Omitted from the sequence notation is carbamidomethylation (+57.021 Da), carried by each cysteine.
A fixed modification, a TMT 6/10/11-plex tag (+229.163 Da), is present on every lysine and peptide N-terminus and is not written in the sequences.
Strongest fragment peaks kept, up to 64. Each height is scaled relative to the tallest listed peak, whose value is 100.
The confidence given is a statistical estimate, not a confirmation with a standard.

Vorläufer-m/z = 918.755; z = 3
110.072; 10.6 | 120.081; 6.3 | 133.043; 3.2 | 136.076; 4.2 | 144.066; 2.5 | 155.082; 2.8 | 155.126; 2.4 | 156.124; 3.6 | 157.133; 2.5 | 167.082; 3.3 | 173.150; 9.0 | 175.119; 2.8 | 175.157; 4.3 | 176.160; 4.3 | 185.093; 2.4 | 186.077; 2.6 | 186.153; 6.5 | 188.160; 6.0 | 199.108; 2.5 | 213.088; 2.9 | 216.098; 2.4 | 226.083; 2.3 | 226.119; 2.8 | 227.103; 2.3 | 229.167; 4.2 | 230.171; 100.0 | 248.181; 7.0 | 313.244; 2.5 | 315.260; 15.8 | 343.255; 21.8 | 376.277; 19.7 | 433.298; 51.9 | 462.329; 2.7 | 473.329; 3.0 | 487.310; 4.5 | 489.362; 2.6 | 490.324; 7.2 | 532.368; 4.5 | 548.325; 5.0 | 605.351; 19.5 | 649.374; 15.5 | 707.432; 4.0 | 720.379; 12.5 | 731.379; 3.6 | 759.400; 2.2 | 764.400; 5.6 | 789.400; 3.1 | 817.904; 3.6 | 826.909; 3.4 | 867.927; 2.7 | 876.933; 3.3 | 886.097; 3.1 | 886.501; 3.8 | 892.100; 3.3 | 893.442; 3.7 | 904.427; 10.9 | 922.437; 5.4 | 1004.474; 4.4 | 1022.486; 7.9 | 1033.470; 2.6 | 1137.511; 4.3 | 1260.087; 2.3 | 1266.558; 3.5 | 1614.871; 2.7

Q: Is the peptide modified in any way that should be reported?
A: Yes, the peptide has phosphorylation on S5.

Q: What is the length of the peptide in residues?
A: 17 residues in total.

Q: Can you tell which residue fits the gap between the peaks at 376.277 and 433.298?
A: Taking the difference yields 57.021, in agreement with glycine (G), residue mass 57.021.

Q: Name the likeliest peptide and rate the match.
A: LFDDS(+79.97)DEKEDEEDTDGK
Confidence in the match: very strong

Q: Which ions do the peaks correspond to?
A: y1 (376.277), y2 (433.298), y3 (548.325), y4 (649.374), y5 (764.400), y6 (893.442), y7 (1022.486), y8 (1137.511), y9 (1266.558), y11(2+) (876.933), b1 (343.255), b2 (490.324), b3 (605.351), b4 (720.379), y7-H2O (1004.474), y11-H2O(2+) (867.927), b5-H3PO4 (789.400), b6-H3PO4 (904.427), b7-H3PO4 (1033.470), b10-H3PO4(2+) (817.904), a1 (315.260), a2 (462.329), precursor-H3PO4(3+) (886.097), internal-EK (487.310), internal-DEKE (731.379), imm F (120.081), cleaved tag (230.171)

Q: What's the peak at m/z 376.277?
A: m/z 376.277 is assigned as y1, that is, the last residue (K), charge 1+.

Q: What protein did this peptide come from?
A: 17S U2 SnRNP complex component HTATSF1 (Htatsf1, Q8BGC0), residues 675 to 691.